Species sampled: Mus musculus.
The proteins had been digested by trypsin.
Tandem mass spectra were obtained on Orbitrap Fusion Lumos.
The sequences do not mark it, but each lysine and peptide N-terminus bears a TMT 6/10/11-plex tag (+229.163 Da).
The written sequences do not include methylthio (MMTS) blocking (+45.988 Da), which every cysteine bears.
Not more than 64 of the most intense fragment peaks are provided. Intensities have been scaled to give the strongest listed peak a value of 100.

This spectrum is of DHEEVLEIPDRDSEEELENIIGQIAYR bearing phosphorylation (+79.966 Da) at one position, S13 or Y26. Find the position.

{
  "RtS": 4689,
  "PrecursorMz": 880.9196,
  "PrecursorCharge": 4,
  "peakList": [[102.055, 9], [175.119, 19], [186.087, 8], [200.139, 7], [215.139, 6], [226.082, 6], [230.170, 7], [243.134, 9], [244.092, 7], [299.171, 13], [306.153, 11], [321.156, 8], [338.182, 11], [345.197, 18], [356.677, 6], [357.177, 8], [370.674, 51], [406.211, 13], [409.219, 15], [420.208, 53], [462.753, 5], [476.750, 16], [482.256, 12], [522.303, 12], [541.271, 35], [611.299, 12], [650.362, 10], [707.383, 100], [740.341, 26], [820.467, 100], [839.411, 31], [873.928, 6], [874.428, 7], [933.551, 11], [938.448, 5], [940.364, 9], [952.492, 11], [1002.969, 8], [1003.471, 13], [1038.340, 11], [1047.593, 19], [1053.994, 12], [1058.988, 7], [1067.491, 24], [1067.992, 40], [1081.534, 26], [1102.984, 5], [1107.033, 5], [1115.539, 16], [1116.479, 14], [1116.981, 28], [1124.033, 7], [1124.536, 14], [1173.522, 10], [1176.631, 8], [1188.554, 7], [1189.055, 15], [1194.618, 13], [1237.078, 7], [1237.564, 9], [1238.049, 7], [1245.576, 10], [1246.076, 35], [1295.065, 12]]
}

Ion(s) y6 at 707.383, y7 at 820.467 and y9 at 1047.593: match for S13, no match for Y26. Position of the modification: S13. Written out: DHEEVLEIPDRDS[Phospho]EEELENIIGQIAYR.

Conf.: 99%
Annotation:
175.119  y1 +R
338.182  y2 +Y
409.219  y3 +A
522.303  y4 +I
650.362  y5 +Q
707.383  y6 +G
820.467  y7 +I
933.551  y8 +I
1047.593  y9 +N
1176.631  y10 +E
345.197  b1 +D
482.256  b2 +H
611.299  b3 +E
306.153  b3 2+
740.341  b4 +E
370.674  b4 2+
839.411  b5 +V
420.208  b5 2+
952.492  b6 +L
476.750  b6 2+
1081.534  b7 +E
541.271  b7 2+
1194.618  b8 +I
1116.479  b16 2+
321.156  y2-NH3
873.928  b13-H3PO4 2+
938.448  b14-H3PO4 2+
1002.969  b15-H3PO4 2+
1067.491  b16-H3PO4 2+
1124.033  b17-H3PO4 2+
1188.554  b18-H3PO4 2+
1245.576  b19-H3PO4 2+
186.087  GQ internal
215.139  LE-CO internal
226.082  EN-H2O internal
243.134  LE internal
244.092  EN internal
299.171  IGQ internal
357.177  LEN internal
102.055  immonium E
230.170  cleaved tag
874.428  b13-H3PO4 2+ 13C
1003.471  b15-H3PO4 2+ 13C
1067.992  b16-H3PO4 2+ 13C
1116.981  b16 2+ 13C
1124.536  b17-H3PO4 2+ 13C
1189.055  b18-H3PO4 2+ 13C